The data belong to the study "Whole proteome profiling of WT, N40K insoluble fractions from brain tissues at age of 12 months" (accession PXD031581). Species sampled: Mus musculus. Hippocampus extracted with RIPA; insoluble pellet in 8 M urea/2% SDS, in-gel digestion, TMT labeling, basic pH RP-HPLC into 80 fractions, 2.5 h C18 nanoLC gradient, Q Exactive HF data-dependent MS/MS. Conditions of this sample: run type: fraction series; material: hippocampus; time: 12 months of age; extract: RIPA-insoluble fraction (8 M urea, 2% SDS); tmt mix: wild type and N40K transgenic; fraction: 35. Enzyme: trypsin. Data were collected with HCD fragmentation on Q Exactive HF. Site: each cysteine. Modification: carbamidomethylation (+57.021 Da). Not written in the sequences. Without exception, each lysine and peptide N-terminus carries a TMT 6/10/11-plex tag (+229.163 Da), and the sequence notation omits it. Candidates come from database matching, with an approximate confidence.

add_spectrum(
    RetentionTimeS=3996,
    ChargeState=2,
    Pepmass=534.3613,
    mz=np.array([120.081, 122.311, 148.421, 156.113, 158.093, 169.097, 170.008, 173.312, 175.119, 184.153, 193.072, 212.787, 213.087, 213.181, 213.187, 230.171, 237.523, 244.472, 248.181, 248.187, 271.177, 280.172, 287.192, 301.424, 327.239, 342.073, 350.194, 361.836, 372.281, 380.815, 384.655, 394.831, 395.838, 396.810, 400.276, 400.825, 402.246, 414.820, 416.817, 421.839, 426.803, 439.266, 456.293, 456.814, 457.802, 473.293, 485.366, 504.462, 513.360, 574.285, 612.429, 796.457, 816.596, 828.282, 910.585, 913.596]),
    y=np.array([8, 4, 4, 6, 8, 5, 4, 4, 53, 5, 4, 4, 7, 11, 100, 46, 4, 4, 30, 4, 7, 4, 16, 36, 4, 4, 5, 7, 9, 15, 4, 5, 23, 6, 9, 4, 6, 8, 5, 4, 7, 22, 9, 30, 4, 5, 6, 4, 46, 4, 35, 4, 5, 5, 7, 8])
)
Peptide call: GLLVPALR
Confidence in the match: 95%
Close rivals: none
Formula: C47[13C]4H91N12[15N]O11 | Calculated monoisotopic mass: 1066.7066 Da | Precursor error: +1.4 ppm | Matched intensity: 38% | Bond coverage: 5 of 7 | Protein: Son of sevenless homolog 2 (Sos2, Q02384) | Protein's organism: Mus musculus | Neutral mass: 1066.708 Da
Interpreted peaks: 158.093 (y1-NH3) | 175.119 (y1) | 230.171 (cleaved tag) | 271.177 (y2-NH3) | 287.192 (b1) | 372.281 (a2) | 400.276 (b2) | 439.266 (y4-NH3) | 456.293 (y4) | 485.366 (a3) | 513.360 (b3) | 612.429 (b4)